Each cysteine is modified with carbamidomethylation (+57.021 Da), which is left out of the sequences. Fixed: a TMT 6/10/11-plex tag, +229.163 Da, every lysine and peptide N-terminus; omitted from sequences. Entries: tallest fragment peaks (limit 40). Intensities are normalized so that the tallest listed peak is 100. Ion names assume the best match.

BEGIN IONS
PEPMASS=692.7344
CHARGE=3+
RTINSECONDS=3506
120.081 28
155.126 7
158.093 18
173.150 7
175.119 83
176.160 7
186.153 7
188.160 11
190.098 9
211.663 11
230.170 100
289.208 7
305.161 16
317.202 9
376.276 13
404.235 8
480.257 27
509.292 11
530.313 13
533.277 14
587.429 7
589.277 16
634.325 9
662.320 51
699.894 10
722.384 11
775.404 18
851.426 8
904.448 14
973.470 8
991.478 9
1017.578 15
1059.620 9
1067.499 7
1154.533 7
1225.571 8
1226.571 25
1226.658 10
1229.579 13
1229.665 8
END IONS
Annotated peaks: [(158.09, "y1-NH3"), (175.12, "y1"), (230.17, "tag ion"), (509.29, "b4++"), (530.31, "y7++"), (587.43, "b1"), (589.28, "y5"), (1017.58, "b4"), (1059.62, "y7")]
Best candidate: KEWDLKPMADR
Est. probability: 90%
Elemental formula: C85[13C]12H157N20[15N]3O24S
Precursor mass error: +0.4 ppm
Explained intensity: 41%
Bonds covered: 4 of 10
Species: Mus musculus
Measured neutral mass: 2075.181 Da
Order not fixed by the main ion series: E2-D4, L5-K6, P7-D10
Probably mixed in: SSEEIESAFR/2 at m/z 692.35, with b2 404.24, y4 480.26, b3 533.28, b4 662.32, y6 722.38, b5 775.40, y7 851.43, b6 904.45, b7 991.48, y9 1067.50

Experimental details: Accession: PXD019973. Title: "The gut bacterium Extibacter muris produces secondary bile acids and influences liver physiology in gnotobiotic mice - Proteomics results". The sample was prepared from Mus musculus. Proteins were proteolysed with trypsin. Mass spectrometer used: Q Exactive HF.